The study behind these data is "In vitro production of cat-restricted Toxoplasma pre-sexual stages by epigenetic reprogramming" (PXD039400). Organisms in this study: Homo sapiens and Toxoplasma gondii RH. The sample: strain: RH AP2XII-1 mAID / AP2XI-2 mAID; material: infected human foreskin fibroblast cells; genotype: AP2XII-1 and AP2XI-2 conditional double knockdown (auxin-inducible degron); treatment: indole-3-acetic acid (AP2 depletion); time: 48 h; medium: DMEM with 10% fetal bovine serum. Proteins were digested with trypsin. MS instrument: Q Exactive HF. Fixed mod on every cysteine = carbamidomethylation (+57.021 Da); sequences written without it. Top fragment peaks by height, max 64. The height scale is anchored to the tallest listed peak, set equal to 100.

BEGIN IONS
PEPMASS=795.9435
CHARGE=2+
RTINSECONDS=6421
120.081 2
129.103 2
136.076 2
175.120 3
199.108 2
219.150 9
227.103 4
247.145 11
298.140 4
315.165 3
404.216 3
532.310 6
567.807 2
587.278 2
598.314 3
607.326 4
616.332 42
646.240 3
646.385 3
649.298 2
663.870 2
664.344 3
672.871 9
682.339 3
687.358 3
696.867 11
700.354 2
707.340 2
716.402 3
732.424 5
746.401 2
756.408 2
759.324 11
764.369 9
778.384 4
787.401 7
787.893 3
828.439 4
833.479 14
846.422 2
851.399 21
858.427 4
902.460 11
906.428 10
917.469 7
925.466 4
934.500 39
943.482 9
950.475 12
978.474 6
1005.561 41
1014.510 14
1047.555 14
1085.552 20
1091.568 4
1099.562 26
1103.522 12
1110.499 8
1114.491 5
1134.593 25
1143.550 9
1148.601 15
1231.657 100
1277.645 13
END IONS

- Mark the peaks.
  1231.657 → y12
616.332 → y12 2+
1005.561 → y10
1134.593 → y11
833.479 → y8
247.145 → b2
672.871 → y13 2+
219.150 → a2
532.310 → y5
732.424 → y7
607.326 → y12-H2O 2+
227.103 → internal-PE
298.140 → internal-PEA
315.165 → internal-KDA
404.216 → y4
120.081 → imm F
199.108 → internal-PE-CO
567.807 → y11 2+
129.103 → y1-H2O
663.870 → y13-H2O 2+

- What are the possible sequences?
    FVLPEATTSLKDAAK, 0.99

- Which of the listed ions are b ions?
  b2.

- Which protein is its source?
  Protein disulfide-isomerase (BN1205_009420, A0A0F7UU04, Toxoplasma gondii), residues 308 to 322.

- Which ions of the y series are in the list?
  y4, y5, y7, y8, y10, y11, y12 and y13.

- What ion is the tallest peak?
  m/z 1231.657 is assigned as y12, that is, the last 12 residues (PEATTSLKDAAK), charge 1+.